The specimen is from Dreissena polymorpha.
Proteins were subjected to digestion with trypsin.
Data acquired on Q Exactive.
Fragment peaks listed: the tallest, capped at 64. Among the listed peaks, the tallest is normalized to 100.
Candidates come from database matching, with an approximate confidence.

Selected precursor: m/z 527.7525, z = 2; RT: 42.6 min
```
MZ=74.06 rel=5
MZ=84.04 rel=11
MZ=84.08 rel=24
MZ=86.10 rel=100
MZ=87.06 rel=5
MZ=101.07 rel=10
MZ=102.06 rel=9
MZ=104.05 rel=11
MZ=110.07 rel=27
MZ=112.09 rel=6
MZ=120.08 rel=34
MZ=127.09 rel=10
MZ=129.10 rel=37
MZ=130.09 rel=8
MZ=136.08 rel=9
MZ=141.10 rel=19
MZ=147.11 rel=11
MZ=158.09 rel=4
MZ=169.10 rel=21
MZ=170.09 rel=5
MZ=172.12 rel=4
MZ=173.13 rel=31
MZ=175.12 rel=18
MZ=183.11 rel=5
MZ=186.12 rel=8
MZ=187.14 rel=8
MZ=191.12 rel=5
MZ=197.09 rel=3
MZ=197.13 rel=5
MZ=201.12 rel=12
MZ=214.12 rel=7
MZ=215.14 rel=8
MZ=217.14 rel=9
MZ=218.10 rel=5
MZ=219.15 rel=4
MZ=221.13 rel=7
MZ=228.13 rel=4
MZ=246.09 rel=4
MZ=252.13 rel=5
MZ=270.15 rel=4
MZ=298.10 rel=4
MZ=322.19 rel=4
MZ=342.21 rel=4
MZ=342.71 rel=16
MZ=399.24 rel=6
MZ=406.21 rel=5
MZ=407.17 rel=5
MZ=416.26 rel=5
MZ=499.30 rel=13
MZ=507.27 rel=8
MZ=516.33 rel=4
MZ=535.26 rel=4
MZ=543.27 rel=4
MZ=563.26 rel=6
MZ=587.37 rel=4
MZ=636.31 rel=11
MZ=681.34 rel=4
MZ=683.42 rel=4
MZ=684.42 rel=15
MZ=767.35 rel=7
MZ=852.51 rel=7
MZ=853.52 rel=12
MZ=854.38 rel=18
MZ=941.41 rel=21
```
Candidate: ISSMENAFR
Match confidence: 0.99
Share of listed intensity explained: 45%
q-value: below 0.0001
Source protein: Uncharacterized protein (DPMN_148574, A0A9D4FC52)
Position in protein: 36-44
What each peak is: {"175.12": "y1", "322.19": "y2", "507.27": "y4", "636.31": "y5", "767.35": "y6", "854.38": "y7", "941.41": "y8", "201.12": "b2", "158.09": "y1-17", "183.11": "b2-18", "270.15": "b3-18", "173.13": "a2", "84.04": "imm E-18", "86.10": "imm L/I", "87.06": "imm N", "102.06": "imm E", "104.05": "imm M", "112.09": "imm R-17", "120.08": "imm F"}